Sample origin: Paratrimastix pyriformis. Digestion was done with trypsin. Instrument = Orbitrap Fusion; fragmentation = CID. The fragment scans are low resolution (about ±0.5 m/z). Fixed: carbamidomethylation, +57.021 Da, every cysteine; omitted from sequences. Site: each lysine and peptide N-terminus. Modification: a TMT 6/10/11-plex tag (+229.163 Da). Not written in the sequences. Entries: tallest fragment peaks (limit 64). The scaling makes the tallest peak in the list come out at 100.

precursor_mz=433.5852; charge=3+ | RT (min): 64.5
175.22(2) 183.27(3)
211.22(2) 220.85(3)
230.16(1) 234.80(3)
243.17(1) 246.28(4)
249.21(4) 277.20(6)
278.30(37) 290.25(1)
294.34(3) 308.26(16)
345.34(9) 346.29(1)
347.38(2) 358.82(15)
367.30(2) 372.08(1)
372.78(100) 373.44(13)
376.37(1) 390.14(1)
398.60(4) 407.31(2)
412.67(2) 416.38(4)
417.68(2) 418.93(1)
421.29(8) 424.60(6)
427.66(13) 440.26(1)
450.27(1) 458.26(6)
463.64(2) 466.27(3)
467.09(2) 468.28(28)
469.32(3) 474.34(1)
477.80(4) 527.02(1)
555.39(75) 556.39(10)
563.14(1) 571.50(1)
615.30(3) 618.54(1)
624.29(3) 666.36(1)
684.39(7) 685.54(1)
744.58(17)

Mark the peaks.
b2^2+: 234.80
y2: 246.28
y5^2+: 278.30
b3^2+: 308.26
y3: 345.34
b4^2+: 372.78
y7^2+: 416.38
b5^2+: 421.29
prec-H2O^3+: 427.66
y4: 458.26
b2: 468.28
b2 iso1: 469.32
b6^2+: 477.80
y5: 555.39
y5 iso1: 556.39
b3: 615.30
y6: 684.39
y6 iso1: 685.54
b4: 744.58

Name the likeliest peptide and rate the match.
THFEPLVAR
Confidence: confident